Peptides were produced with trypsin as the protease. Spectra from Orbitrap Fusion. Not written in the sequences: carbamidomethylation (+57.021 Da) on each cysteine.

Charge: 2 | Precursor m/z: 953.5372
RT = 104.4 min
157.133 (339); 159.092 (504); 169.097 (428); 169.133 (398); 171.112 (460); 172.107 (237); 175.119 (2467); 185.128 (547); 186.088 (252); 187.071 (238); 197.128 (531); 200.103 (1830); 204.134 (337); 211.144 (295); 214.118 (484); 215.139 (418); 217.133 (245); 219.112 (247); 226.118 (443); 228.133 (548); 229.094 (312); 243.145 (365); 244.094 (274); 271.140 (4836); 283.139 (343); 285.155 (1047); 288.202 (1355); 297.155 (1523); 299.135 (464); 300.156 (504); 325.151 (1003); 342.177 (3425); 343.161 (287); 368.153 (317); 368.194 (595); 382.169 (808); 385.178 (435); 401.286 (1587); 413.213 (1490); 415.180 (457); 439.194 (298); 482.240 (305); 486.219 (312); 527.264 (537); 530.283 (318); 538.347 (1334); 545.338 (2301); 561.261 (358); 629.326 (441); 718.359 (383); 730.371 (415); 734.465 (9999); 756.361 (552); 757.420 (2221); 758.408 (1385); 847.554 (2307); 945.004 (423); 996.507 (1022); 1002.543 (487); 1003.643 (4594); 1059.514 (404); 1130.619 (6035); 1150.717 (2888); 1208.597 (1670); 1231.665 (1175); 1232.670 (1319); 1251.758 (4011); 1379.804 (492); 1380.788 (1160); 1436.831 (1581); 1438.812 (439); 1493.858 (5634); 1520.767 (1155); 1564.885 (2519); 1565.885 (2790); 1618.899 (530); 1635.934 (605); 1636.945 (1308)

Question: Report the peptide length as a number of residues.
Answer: 19 residues long.

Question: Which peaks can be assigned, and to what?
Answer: [(175.12, "y1"), (288.20, "y2"), (401.29, "y3"), (538.35, "y4"), (734.47, "y6"), (847.55, "y7"), (1003.64, "y9"), (1150.72, "y10"), (1251.76, "y11"), (1379.80, "y12"), (1436.83, "y13"), (1493.86, "y14"), (1564.89, "y15"), (1635.93, "y16"), (271.14, "b3"), (342.18, "b4"), (413.21, "b5"), (527.26, "b7"), (756.36, "b9"), (1059.51, "b12"), (325.15, "b4-NH3"), (243.15, "a3"), (169.13, "internal PV-CO"), (172.11, "internal AQ-CO"), (186.09, "internal GQ"), (197.13, "internal PV"), (200.10, "internal AQ"), (211.14, "internal IP"), (1565.89, "y15 M+1")]

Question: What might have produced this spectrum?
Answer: AAQAAGGQTFGVIPVHLLR (confidence 0.99)

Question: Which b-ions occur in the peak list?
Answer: b3, b4, b5, b7, b9 and b12.